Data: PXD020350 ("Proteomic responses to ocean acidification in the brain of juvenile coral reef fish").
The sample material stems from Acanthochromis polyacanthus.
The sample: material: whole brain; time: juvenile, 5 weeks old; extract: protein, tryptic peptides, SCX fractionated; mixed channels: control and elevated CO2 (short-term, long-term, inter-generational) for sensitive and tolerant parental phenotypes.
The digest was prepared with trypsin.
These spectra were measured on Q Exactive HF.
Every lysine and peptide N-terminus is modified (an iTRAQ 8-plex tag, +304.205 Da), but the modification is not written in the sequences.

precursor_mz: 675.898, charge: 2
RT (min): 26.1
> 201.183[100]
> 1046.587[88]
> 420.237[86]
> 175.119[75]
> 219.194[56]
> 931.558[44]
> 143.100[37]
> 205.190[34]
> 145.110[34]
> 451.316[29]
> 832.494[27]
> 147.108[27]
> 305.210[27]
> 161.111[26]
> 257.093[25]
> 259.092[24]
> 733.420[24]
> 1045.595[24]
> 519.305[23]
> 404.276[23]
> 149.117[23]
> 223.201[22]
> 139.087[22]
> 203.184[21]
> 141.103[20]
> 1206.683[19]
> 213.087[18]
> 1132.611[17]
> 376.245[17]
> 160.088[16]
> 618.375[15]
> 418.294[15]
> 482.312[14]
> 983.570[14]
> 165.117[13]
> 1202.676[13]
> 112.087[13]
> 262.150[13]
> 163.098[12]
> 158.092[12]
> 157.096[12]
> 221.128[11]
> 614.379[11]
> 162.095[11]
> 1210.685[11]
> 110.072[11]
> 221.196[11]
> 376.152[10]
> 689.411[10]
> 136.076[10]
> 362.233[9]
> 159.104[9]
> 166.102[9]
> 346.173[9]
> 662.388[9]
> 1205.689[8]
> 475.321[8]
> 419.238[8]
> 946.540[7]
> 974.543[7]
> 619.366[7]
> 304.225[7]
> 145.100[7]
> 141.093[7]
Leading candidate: DVVASLVSTR [99%]
Molecular formula: C51[13C]7H103N16[15N]O19
Calculated mass: 1349.7821 Da
Intensity explained: 25%
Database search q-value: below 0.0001
Marked peaks: 175.119 -> y1 +R; 662.388 -> y6; 733.420 -> y7 +A; 832.494 -> y8 +V; 931.558 -> y9 +V; 420.237 -> b1 +D; 519.305 -> b2 +V; 618.375 -> b3 +V; 689.411 -> b4 +A; 158.092 -> y1-NH3; 346.173 -> y3-NH3; 112.087 -> imm R-NH3